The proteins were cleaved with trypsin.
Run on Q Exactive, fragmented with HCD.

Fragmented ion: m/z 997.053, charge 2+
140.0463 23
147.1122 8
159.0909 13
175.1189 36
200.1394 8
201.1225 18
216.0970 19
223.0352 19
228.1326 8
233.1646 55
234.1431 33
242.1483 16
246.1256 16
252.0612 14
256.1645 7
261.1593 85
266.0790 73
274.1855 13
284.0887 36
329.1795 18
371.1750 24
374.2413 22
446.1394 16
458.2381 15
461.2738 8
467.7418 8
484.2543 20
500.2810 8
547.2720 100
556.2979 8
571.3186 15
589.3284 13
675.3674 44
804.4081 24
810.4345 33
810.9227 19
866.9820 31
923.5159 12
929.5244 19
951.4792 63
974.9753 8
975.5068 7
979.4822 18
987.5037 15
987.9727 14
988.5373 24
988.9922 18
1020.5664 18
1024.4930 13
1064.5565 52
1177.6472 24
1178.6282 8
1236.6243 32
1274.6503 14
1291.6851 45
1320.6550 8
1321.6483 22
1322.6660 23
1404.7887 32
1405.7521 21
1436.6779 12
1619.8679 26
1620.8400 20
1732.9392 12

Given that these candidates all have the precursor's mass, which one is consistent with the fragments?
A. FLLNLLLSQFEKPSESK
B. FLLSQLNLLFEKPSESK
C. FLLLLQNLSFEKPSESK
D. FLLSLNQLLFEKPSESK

Answer: B (FLLSQLNLLFEKPSESK). How many b and y ions match? 13 for A, 19 for B, 13 for C and 17 for D.

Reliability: confident, 99%
Peaks accounted for: 547.2720 is y5; 261.1593 is b2; 951.4792 is y8; 233.1646 is a2; 1064.5565 is y9; 1291.6851 is y11; 675.3674 is y6; 234.1431 is y2; 810.4345 is y14++; 1404.7887 is y12; 866.9820 is y15++; 1619.8679 is y14; 1177.6472 is y10; 804.4081 is y7; 988.5373 is parent-NH3++; 374.2413 is b3; 216.0970 is int SQ; 201.1225 is int LS; 329.1795 is int LSQ; 242.1483 is int QL; 571.3186 is b5-H2O; 1274.6503 is y11-NH3; 589.3284 is b5; 923.5159 is y16++; 1732.9392 is y15; 461.2738 is b4; 147.1122 is y1; 228.1326 is int LN; 200.1394 is int LN-CO